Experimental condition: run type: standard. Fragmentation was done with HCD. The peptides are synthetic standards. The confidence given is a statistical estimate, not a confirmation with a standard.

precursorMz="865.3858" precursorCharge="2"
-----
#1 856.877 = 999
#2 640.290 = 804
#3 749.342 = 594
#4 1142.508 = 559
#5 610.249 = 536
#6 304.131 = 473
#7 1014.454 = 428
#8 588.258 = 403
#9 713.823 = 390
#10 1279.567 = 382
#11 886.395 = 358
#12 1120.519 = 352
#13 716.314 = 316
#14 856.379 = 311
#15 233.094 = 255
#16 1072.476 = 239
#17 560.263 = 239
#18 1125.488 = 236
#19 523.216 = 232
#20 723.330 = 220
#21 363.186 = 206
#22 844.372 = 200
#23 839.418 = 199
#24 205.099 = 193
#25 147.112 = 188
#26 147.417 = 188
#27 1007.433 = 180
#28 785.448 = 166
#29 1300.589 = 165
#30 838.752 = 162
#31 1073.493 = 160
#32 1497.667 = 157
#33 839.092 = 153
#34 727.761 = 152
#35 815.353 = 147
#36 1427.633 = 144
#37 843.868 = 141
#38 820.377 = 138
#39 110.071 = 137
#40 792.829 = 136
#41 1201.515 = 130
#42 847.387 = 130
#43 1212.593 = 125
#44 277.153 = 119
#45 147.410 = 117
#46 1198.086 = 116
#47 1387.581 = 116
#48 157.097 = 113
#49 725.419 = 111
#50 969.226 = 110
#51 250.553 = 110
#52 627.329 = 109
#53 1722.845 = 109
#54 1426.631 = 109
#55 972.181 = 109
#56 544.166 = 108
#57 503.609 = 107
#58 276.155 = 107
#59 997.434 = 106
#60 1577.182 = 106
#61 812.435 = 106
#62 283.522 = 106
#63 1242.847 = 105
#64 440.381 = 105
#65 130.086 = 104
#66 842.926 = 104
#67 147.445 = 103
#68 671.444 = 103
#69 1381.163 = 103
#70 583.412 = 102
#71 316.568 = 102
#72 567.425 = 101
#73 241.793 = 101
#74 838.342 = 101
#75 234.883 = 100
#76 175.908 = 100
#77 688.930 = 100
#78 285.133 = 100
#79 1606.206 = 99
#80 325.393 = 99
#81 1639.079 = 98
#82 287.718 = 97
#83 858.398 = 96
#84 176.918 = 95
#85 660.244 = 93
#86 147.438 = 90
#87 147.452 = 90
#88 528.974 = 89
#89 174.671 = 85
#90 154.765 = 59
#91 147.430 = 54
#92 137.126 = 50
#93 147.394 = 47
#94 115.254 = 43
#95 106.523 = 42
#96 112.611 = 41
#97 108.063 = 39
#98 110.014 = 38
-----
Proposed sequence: TMAFHQQYLSC(+57.02)SEK [99%]
Chemical formula: C74H112N20O24S2; Monoisotopic mass: 1728.7600 Da; Precursor mass error: -1.7 ppm; Cleavages seen: 12 of 13; Measured neutral mass: 1728.757 Da; Residues the ladder does not order: T1-M2
Peak labels:
m/z 147.112: y1 +K
m/z 276.155: y2 +E
m/z 363.186: y3 +S
m/z 523.216: y4 +C(+57.02)
m/z 610.249: y5 +S
m/z 723.330: y6 +L
m/z 886.395: y7 +Y
m/z 1014.454: y8 +Q
m/z 1142.508: y9 +Q
m/z 1279.567: y10 +H
m/z 640.290: y10(2+)
m/z 1426.631: y11 +F
m/z 713.823: y11(2+)
m/z 1497.667: y12 +A
m/z 749.342: y12(2+)
m/z 233.094: b2 +TM
m/z 304.131: b3 +A
m/z 588.258: b5 +FH
m/z 716.314: b6 +Q
m/z 844.372: b7 +Q
m/z 1007.433: b8 +Y
m/z 1120.519: b9 +L
m/z 130.086: y1-NH3
m/z 997.434: y8-NH3
m/z 1125.488: y9-NH3
m/z 205.099: a2
m/z 560.263: a5
m/z 856.379: parent-H2O(2+)
m/z 856.877: parent-NH3(2+)
m/z 277.153: int. YL
m/z 285.133: int. FH
m/z 110.071: H immonium
m/z 1427.633: y11 isotope